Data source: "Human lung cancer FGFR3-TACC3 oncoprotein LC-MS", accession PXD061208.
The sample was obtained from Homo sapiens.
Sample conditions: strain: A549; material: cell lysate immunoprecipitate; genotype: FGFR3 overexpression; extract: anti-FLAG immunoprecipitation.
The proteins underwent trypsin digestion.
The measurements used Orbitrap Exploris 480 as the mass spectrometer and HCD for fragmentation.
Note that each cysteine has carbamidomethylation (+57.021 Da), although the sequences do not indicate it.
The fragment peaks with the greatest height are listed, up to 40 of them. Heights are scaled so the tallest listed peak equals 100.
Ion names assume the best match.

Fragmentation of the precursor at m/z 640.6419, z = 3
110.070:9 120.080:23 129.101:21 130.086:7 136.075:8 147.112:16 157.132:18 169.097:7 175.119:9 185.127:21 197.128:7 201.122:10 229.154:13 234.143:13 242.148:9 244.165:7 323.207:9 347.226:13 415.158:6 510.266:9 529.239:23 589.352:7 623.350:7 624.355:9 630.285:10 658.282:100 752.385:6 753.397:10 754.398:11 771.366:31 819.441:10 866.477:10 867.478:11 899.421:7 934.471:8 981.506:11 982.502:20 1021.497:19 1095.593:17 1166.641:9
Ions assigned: y1 +K (147.112); y2 +S (234.143); y3 +L (347.226); y5 +EI (589.352); y7 +TE (819.441); y8 +D (934.471); y9 +S (1021.497); b5 (529.239); b6 +E (658.282); b7 +L (771.366); b8 +Q (899.421); y1-H2O (129.101); y1-NH3 (130.086); a6 (630.285); LS internal (201.122); QL internal (242.148)
Possible peptides:
  M[Oxidation]QLS[Dehydrated]AELQSDTEEILSK 0.50
  M[Oxidation]QLSAE[Dehydrated]LQSDTEEILSK 0.35
  something unlisted 0.15
Same sequence; the site is what is uncertain.
Species: Homo sapiens
Precursor neutral mass: 1918.904 Da